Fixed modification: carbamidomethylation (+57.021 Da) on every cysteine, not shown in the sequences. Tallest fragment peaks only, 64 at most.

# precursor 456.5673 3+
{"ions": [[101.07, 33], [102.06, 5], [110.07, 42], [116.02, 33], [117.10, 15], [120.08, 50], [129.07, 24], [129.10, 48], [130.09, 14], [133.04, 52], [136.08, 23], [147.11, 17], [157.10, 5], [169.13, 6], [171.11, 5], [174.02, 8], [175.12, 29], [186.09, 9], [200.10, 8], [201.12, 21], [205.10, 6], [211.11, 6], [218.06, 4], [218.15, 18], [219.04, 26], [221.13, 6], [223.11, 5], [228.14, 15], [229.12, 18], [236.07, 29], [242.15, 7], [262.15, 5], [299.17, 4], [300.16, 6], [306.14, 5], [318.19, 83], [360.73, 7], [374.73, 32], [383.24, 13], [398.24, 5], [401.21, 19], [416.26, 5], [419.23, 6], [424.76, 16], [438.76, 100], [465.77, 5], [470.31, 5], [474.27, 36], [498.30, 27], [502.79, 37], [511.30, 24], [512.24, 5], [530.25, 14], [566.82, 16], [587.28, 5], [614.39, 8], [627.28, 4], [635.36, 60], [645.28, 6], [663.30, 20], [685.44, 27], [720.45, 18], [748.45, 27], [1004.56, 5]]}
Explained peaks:
| m/z | ion |
|---|---|
| 236.07 | y(2) |
| 498.30 | b(4) |
| 635.36 | b(5) |
| 318.19 | b(5)^2+ |
| 748.45 | b(6) |
| 374.73 | b(6)^2+ |
| 438.76 | b(7)^2+ |
| 474.27 | b(8)^2+ |
| 1004.56 | b(9) |
| 502.79 | b(9)^2+ |
| 566.82 | b(10)^2+ |
| 218.06 | y(2)-H2O |
| 465.77 | b(8)-NH3^2+ |
| 470.31 | a(4) |
| 720.45 | a(6) |
| 129.07 | AG internal |
| 186.09 | GQ internal |
| 200.10 | QA internal |
| 242.15 | LQ internal |
| 101.07 | immonium Q |
| 102.06 | immonium E |
| 110.07 | immonium H |
| 133.04 | immonium C(cam) |
Best hit: REIVHLQAGQCG - 0.50; REIVHIQAGQCG - 0.50

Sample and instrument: Sampled organism(s): Felis catus. Sample conditions: material: brain tissue; health: healthy. Enzyme: trypsin. Data were collected with HCD fragmentation on Q Exactive HF.